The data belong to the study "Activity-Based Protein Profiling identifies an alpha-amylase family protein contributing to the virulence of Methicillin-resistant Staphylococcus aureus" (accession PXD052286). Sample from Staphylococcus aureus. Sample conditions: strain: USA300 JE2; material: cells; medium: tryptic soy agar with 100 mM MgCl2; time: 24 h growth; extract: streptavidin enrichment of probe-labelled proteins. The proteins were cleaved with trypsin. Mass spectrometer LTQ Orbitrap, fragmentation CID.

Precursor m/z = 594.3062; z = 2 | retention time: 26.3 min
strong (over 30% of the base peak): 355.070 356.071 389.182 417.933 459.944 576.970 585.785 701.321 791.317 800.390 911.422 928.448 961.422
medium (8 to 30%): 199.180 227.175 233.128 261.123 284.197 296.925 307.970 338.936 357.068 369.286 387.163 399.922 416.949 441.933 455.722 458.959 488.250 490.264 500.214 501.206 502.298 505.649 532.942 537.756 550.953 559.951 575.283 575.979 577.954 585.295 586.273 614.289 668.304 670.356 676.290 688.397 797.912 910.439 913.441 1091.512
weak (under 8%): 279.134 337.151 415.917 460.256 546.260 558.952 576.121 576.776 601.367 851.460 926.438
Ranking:
* (pyro)-QPQYSVQVQK: 0.90
Elemental formula: C53H82N14O17
Bond coverage: 6 of 9
Observed mass: 1186.598 Da
Labelled peaks:
502.30 y4
601.37 y5
688.40 y6
851.46 y7
490.26 y8++
337.15 b3
500.21 b4
913.44 b8
668.30 b6-H2O